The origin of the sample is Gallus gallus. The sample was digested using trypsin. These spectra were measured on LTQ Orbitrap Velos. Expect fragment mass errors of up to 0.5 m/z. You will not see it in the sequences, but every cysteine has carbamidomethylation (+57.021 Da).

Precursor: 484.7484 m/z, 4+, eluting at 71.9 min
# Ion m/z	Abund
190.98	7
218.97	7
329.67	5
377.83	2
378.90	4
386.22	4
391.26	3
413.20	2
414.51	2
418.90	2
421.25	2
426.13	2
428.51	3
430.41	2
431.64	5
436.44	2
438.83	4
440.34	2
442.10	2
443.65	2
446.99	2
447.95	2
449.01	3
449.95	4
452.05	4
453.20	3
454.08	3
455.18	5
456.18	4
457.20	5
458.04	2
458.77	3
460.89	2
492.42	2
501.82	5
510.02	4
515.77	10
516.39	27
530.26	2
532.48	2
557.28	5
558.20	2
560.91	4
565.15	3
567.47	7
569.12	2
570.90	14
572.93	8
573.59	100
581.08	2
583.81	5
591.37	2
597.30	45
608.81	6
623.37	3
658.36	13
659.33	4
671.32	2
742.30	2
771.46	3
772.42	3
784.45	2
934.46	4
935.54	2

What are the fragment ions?
557.28 y4, 658.36 y5, 771.46 y6, 934.46 y7, 573.59 y14³⁺, 218.97 b2, 391.26 b4, 501.82 b9²⁺, 515.77 y8-NH3²⁺ or y8-H2O²⁺, 597.30 y15³⁺ or b15³⁺, 558.20 y4 iso1, 659.33 y5 iso1, 935.54 y7 iso1

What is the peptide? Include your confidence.
* FAGDDRNLIYITCHLK, probability 0.99

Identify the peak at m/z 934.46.
The ion y7 gives the peak at m/z 934.46; it corresponds to the last 7 residues (YITCHLK), charge 1+.

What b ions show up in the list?
b2, b4 and b9.

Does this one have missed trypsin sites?
1, located after R6.

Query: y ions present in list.
y4, y5, y6, y7 and y14.